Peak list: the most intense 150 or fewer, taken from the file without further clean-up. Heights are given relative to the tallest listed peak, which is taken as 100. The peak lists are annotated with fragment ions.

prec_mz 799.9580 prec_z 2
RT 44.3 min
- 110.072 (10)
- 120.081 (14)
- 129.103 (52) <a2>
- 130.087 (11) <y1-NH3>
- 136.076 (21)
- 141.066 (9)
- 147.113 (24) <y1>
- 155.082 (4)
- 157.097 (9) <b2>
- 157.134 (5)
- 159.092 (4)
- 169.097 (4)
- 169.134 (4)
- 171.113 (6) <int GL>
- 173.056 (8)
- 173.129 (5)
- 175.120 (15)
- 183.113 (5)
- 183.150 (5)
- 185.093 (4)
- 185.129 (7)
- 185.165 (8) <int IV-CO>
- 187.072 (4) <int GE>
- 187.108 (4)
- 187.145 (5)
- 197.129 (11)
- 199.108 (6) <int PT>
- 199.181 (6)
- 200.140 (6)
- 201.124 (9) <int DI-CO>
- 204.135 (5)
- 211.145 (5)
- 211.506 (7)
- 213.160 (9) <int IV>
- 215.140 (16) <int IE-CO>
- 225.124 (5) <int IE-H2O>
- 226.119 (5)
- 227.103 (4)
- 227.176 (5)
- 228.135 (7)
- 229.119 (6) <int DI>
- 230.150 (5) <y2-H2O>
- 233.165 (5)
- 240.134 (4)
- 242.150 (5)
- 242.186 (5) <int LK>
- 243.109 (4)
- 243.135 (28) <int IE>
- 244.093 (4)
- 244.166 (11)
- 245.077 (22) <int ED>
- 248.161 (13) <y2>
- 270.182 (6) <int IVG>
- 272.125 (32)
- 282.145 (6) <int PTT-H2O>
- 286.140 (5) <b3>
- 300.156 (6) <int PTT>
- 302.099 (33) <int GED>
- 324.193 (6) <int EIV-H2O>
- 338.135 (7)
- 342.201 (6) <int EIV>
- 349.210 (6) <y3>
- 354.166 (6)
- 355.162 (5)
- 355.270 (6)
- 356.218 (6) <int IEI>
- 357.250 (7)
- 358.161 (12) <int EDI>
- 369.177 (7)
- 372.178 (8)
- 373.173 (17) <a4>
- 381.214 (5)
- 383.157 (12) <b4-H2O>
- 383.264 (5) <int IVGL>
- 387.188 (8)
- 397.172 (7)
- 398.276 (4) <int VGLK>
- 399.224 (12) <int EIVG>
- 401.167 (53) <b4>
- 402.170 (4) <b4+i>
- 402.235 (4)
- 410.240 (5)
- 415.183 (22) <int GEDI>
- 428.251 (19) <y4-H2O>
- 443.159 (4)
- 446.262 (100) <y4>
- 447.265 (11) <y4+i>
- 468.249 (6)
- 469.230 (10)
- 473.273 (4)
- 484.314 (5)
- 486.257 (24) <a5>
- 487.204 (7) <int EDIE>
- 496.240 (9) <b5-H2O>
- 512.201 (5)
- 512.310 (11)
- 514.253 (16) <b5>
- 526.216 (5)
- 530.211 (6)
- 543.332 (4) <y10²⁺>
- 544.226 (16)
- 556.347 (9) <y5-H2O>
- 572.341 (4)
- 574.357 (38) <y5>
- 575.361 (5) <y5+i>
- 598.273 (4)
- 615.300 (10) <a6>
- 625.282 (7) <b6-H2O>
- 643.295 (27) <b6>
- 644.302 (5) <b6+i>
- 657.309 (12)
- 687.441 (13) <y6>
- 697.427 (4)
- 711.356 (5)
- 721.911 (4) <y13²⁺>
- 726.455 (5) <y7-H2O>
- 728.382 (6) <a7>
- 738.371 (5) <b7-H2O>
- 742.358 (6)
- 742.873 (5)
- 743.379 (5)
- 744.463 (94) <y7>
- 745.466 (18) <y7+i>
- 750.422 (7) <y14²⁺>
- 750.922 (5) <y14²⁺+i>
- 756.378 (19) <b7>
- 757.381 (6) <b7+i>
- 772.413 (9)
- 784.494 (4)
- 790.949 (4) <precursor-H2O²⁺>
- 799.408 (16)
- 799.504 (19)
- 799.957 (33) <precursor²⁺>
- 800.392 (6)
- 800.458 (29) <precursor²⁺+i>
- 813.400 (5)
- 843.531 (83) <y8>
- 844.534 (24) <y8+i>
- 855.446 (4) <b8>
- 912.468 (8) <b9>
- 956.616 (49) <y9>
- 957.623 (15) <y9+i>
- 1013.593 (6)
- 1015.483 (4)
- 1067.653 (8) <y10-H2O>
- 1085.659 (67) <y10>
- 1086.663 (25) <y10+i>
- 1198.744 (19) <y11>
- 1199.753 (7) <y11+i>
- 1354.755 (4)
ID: VGEDIEIVGLKPTTK (0.98)
Matched intensity: 71%
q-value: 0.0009
Precursor neutral mass: 1597.901 Da
Residues whose order the peaks leave open: none

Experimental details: Digestion enzyme: trypsin. The instrument in this experiment was Q Exactive HF; ions were fragmented by HCD.